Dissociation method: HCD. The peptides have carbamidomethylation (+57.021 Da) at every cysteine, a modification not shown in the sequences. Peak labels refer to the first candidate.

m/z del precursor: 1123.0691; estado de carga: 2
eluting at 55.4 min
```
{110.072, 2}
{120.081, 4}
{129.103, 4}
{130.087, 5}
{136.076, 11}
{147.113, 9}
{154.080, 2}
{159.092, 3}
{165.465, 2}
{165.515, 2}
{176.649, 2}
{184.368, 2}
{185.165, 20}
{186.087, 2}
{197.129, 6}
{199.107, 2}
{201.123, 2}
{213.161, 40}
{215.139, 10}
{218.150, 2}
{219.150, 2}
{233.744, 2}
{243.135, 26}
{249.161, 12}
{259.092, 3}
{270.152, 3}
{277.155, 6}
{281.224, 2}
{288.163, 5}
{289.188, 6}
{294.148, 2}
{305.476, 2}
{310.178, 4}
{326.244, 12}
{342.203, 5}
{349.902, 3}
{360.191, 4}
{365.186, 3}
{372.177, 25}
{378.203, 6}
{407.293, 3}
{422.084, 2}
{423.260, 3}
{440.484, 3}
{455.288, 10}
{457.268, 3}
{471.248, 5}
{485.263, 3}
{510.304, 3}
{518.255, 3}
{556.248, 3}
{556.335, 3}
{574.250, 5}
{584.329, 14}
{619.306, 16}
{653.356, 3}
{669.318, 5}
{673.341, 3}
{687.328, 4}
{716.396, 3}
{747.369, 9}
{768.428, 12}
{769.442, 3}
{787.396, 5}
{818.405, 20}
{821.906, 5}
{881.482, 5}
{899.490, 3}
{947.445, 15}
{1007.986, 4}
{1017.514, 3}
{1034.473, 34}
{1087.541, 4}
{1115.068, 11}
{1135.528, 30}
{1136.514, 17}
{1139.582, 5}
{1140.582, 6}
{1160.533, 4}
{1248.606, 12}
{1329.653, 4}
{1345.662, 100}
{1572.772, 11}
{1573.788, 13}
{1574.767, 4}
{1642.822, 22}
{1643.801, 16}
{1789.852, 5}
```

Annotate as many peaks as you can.
147.113 y1; 218.150 y2; 289.188 y3; 518.255 y5; 619.306 y6; 747.369 y7; 818.405 y8; 947.445 y9; 1034.473 y10; 1135.528 y11; 1248.606 y12; 1345.662 y13; 673.341 y13++; 129.103 y1-H2O; 130.087 y1-NH3; 201.123 y2-NH3; 326.244 int(LVI); 342.203 int(VIE); 372.177 int(IEE); 455.288 int(LVIE); 471.248 int(VIEE)

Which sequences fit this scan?
RLVIEECPLTSEAQTNDAAK
Est. probability: 0.90

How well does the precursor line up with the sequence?
The expected m/z is 1123.0601, making the error +8.0 ppm.

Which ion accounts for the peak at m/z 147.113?
Ion: y1. m/z: 147.113. Corresponds to the last residue (K), charge 1+.